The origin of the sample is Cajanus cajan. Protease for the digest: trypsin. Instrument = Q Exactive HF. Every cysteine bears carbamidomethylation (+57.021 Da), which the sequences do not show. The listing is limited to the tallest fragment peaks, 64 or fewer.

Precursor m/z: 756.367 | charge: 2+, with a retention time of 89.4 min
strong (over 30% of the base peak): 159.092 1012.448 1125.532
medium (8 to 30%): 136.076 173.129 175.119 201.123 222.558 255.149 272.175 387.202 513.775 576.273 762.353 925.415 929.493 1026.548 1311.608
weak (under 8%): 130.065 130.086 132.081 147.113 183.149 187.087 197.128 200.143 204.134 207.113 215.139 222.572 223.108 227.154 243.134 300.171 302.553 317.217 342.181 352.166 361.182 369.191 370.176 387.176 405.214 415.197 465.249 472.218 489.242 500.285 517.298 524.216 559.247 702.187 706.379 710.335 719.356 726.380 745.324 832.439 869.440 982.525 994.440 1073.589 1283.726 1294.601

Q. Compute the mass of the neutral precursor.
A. Take the m/z, subtract 1.00728, multiply what remains by 2, and you get 1510.719 Da.

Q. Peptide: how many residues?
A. Its length is 12 residues.

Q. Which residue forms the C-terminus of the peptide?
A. The residue is arginine (R).

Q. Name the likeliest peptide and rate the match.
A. SVWITYWSQADR
Certainty: confident

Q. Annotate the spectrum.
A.
m/z 175.119: y1
m/z 361.182: y3
m/z 489.242: y4
m/z 576.273: y5
m/z 762.353: y6
m/z 925.415: y7
m/z 472.218: y4-NH3
m/z 559.247: y5-NH3
m/z 745.324: y6-NH3
m/z 500.285: internal VWIT
m/z 136.076: imm. Y
m/z 159.092: imm. W